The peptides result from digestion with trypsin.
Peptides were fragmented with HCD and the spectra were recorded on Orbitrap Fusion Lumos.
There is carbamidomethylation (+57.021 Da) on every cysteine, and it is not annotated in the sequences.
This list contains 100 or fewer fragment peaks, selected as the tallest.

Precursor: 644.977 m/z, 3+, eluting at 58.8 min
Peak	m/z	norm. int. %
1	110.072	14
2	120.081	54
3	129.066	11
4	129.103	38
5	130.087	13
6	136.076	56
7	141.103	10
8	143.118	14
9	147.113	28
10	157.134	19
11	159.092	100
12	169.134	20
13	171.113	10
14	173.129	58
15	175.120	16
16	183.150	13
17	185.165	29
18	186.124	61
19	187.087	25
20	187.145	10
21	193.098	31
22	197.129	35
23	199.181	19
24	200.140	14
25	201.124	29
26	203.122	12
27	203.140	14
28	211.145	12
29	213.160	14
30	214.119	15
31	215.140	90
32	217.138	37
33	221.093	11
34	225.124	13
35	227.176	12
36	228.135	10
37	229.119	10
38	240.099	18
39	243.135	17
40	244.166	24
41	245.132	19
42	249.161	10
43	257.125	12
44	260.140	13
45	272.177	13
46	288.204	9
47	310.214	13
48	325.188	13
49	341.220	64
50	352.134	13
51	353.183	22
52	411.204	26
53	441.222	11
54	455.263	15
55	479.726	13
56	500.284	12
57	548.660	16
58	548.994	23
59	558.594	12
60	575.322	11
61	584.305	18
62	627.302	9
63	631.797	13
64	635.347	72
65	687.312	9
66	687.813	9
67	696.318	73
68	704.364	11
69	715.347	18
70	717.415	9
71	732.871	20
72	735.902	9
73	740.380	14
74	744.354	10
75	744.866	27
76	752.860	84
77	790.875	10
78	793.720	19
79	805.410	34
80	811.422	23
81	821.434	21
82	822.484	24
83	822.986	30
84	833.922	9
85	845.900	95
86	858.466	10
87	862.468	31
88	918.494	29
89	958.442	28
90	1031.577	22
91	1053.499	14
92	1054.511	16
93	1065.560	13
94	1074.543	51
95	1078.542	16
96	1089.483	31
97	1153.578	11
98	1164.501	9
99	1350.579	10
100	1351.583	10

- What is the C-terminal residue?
  Lysine (K).

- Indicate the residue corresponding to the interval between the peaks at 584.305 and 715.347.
  The peaks are 131.042 apart, matching methionine (M) with residue mass 131.040.

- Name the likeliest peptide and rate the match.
  ELWIEREDFMENPPK (99%)

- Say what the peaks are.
  147.113 -> y_1, 244.166 -> y_2, 341.220 -> y_3, 171.113 -> y_3²⁺, 455.263 -> y_4, 228.135 -> y_4²⁺, 584.305 -> y_5, 715.347 -> y_6, 631.797 -> y_10²⁺, 696.318 -> y_11²⁺, 752.860 -> y_12²⁺, 845.900 -> y_13²⁺, 243.135 -> b_2, 129.103 -> y_1-H2O, 130.087 -> y_1-NH3, 687.312 -> y_11-H2O²⁺, 744.354 -> y_12-NH3²⁺, 225.124 -> b_2-H2O, 411.204 -> b_3-H2O, 1053.499 -> b_8-H2O, 215.140 -> a_2, 120.081 -> immonium F, 159.092 -> immonium W, 687.813 -> y_11-H2O²⁺ iso1, 1054.511 -> b_8-H2O iso1
Likely co-fragmented peptide: QQILTEWLEK, charge 2, m/z 644.35; its peaks: 257.125 -> b_2, 575.322 -> y_4, 704.364 -> y_5, 805.410 -> y_6, 918.494 -> y_7, 1031.577 -> y_8